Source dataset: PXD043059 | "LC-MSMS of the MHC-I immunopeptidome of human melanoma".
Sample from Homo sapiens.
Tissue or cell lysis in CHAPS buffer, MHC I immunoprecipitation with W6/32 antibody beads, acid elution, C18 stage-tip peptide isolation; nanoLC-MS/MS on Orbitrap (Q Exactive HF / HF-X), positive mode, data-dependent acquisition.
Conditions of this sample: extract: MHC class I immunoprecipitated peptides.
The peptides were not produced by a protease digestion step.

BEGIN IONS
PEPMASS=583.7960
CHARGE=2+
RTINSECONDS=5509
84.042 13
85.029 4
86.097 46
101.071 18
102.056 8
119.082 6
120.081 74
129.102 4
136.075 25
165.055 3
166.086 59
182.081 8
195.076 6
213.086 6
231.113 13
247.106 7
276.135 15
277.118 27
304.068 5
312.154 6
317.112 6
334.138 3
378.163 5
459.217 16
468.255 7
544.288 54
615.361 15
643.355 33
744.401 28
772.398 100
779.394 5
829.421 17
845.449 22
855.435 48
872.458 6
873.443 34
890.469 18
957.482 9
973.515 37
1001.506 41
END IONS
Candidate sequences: {"(-17.03)-QYLRVETQF": 0.99}
Mods: cyclisation to pyroglutamate on the N-terminus | Elemental formula: C54H79N13O16 | Monoisotopic mass: 1165.5768 Da | Error: +0.6 ppm | Bonds covered: 5 of 8 | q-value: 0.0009 | Source protein: Acetyl-CoA carboxylase 1 (ACACA, Q13085) | Neutral mass: 1165.577 Da | Order not shown by the fragments: Q1-R4
Annotated peaks:
ion	m/z
y_1	166.09
b_4	544.29
b_5	643.36
b_6	772.40
b_7	873.44
b_8	1001.51
y_2-18	276.14
y_2-17	277.12
y_3-17	378.16
b_7-18	855.44
a_2	247.11
a_5	615.36
a_6	744.40
a_7	845.45
a_8	973.52
immonium L/I	86.10
immonium Q	101.07
immonium E	102.06
immonium F	120.08
immonium Y	136.08